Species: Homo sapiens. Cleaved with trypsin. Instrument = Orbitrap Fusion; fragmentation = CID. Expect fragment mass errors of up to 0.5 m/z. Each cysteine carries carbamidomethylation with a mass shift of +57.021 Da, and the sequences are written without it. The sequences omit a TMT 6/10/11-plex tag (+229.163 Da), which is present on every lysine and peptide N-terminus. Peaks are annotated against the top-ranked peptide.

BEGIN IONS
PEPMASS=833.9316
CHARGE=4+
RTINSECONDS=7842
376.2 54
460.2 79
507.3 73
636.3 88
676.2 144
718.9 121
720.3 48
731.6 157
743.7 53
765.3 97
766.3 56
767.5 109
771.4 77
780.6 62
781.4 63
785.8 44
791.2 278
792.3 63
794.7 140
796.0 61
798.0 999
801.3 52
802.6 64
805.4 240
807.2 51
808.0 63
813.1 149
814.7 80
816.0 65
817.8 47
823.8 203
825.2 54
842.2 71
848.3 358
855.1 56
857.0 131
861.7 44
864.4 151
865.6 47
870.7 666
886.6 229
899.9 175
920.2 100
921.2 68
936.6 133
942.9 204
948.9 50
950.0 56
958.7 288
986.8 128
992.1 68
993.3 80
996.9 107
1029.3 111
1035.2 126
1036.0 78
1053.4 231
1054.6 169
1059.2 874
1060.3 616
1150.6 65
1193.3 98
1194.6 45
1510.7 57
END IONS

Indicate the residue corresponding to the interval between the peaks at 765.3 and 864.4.
The spacing comes out at 99.1. That corresponds to valine (V), residue mass 99.1.

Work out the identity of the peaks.
376.2	y1
507.3	y2
636.3	y3
765.3	y4
864.4	y5
993.3	y6
855.1	y10++
936.6	y11++
1150.6	y13++
767.5	y13+++
805.4	y14+++
848.3	y15+++
886.6	y16+++
958.7	y18+++
996.9	y19+++
460.2	b2
676.2	b4
791.2	b5
920.2	b6
731.6	b9++
813.1	b10++
870.7	b11++
718.9	b13+++
823.8	b15+++
857.0	b16+++
899.9	b17+++
942.9	b18+++
986.8	b19+++
766.3	y4 isotope
792.3	b5 isotope
921.2	b6 isotope

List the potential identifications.
DDTDDEIAKYDGKWEVEEMK
Conf.: very strong
Alternatives: none in contention

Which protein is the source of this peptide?
Calnexin (CANX, P27824), residues 91 to 110.

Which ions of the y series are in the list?
y1, y2, y3, y4, y5, y6, y10, y11, y13, y14, y15, y16, y18 and y19.

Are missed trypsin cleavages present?
2 in total, after K9 and K13.